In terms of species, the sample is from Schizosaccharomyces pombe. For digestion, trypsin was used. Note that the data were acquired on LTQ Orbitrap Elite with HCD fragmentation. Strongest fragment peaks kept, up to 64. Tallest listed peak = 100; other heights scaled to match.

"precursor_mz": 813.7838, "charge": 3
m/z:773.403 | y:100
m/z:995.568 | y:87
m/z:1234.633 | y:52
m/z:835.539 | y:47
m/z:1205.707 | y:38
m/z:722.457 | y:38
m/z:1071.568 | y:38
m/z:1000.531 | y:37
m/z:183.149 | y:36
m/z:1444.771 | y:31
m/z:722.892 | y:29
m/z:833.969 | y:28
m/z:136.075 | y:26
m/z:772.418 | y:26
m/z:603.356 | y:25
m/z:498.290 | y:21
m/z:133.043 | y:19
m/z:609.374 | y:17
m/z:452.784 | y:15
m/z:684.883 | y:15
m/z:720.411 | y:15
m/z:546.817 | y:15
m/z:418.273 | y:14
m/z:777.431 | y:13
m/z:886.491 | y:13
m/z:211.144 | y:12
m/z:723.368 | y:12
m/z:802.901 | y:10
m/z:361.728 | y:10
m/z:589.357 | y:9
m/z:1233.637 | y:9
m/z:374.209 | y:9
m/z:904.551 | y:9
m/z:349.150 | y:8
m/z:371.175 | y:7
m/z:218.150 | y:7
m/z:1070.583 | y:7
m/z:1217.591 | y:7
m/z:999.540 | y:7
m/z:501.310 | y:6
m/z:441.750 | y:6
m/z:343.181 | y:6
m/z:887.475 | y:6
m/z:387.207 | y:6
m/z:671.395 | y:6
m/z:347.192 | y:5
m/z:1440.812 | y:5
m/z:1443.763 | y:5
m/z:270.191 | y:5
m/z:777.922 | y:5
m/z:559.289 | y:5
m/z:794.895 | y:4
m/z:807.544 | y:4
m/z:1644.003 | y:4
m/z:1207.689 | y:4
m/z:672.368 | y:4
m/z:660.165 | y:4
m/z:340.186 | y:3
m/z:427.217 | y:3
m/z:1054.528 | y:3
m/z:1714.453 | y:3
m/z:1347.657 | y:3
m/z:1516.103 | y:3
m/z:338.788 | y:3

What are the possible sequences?
RIPEIILC[Carbamidomethyl]PIYANLPSELQ[Deamidated]AK 0.98

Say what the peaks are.
133.043 C(cam) immonium, 136.075 Y immonium, 183.149 int. IP-CO, 211.144 int. IP, 218.150 y2, 270.191 b2, 340.186 int. IPE, 347.192 y3, 349.150 int. YAN, 361.728 b6^2, 371.175 int. LC[Carbamidomethyl]P, 374.209 int. PIY, 387.207 y7^2, 418.273 b7^2, 427.217 int. LPSE, 498.290 b8^2, 546.817 b9^2, 559.289 int. PIYAN, 603.356 b10^2, 609.374 b5, 672.368 int. PIYANL, 684.883 b11^2, 720.411 b12^2, 722.457 b6, 722.892 y13^2, 773.403 y7, 777.431 b13^2, 802.901 y14^2, 807.544 a7, 833.969 b14^2, 835.539 b7, 886.491 y8, 995.568 b8, 1000.531 y9, 1054.528 y10-NH3, 1071.568 y10, 1205.707 b10, 1217.591 y11-NH3, 1234.633 y11, 1444.771 y13

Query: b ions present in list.
b2, b5, b6, b7, b8, b9, b10, b11, b12, b13 and b14.

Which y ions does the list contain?
y2, y3, y7, y8, y9, y10, y11, y13 and y14.

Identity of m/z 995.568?
The ion b8 accounts for m/z 995.568: the first 8 residues (RIPEIILC), charge 1+.

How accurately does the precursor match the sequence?
m/z calculated: 813.7820. Resulting error: +2.2 ppm.